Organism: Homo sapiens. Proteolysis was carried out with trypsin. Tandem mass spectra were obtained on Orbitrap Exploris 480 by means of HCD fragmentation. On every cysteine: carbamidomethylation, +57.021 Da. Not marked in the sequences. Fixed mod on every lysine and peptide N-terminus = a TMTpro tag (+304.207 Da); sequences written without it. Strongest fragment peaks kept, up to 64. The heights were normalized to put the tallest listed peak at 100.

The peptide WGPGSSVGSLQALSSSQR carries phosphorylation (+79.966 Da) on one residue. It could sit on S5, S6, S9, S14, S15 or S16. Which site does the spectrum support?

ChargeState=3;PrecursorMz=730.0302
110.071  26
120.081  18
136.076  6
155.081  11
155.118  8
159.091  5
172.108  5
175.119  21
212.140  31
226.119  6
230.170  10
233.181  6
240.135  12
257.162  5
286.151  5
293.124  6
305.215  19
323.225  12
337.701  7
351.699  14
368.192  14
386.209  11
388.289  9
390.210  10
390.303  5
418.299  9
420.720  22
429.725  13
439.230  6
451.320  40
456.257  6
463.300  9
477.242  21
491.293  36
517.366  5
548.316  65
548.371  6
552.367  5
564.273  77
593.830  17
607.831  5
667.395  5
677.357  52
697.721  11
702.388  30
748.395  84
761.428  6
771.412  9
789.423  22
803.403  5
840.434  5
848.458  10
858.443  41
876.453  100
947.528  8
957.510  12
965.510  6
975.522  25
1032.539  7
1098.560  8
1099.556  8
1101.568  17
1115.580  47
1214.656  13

site: S9 | peptide: WGPGSSVGS(+79.97)LQALSSSQR. S9 fits b7 at 975.522 and b8 at 1032.539; the alternative, S6, fails to. The site that agrees with b5 at 789.423, b7 at 975.522 and b8 at 1032.539 is S9 and not S5. For y5 at 564.273, y6 at 677.357 and y7 at 748.395, S9 gives a match and placement on S14 gives none.

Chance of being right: 90%
Next best: WGPGSS(+79.97)VGSLQALSSSQR (confidence 5%)
Fragment ions for the first candidate: 155.081 is internal GP, 159.091 is imm(W), 175.119 is y1, 286.151 is y2-17, 305.215 is tag ion, 390.210 is y3, 429.725 is y8-18^2, 463.300 is a1, 477.242 is y4, 491.293 is b1, 548.316 is b2, 564.273 is y5, 607.831 is y12-98^2, 677.357 is y6, 702.388 is b4, 748.395 is y7, 761.428 is a5, 771.412 is b5-18, 789.423 is b5, 848.458 is a6, 858.443 is b6-18, 876.453 is b6, 947.528 is a7, 957.510 is b7-18, 975.522 is b7, 1032.539 is b8, 1101.568 is b9-98, 1115.580 is y11-98, 1214.656 is b10-98